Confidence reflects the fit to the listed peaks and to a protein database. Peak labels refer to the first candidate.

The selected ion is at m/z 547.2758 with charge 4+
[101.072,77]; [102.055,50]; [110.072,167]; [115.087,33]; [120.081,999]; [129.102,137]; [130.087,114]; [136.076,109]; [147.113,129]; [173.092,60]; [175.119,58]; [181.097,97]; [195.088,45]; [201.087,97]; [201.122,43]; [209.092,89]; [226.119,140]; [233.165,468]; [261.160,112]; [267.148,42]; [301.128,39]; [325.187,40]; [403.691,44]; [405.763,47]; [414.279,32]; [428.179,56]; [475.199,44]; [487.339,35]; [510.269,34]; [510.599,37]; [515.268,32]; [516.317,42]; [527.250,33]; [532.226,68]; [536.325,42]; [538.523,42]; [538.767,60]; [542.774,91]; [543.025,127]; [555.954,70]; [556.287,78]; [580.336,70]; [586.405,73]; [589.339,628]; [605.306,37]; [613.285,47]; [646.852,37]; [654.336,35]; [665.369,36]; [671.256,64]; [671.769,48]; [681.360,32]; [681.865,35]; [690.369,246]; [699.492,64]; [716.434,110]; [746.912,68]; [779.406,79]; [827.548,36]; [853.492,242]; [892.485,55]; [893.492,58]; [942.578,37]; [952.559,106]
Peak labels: 147.113 = y1 +K; 487.339 = y4 +RIA; 586.405 = y5 +V; 699.492 = y6 +L; 827.548 = y7 +Q; 414.279 = y7++; 942.578 = y8 +D; 510.269 = y13+++; 555.954 = y14+++ +H; 129.102 = y1-H2O; 130.087 = y1-NH3; 201.122 = y2-NH3; 405.763 = y7-NH3++; 209.092 = b2-H2O; 475.199 = b8-H2O++; 532.226 = b9-H2O++; 671.769 = b11-NH3++; 102.055 = a1; 542.774 = parent-H2O++++; 543.025 = parent-NH3++++; 195.088 = internal HG; 101.072 = Imm-Q; 110.072 = Imm-H; 120.081 = Imm-F; 136.076 = Imm-Y; 510.599 = y13+++ 13C; 556.287 = y14+++ 13C
Putative peptide: EPFFHGHDNYDQLVRIAK
Chance of being right: 90%
Molecular formula: C100H144N28O28; Calculated monoisotopic mass: 2185.0705 Da; Bonds covered: 8 of 17; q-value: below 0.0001; From protein: Casein kinase II subunit alpha (Csnk2a1, Q60737); Location: 230-247; Protein's organism: Mus musculus; Precursor neutral mass: 2185.074 Da

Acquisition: Derived from Mus musculus. Sample conditions: strain: C57BL/10J; extract: SDS lysate, MED FASP LysC and trypsin digest. Digest: trypsin. The measurements used Q Exactive HF as the mass spectrometer and HCD for fragmentation.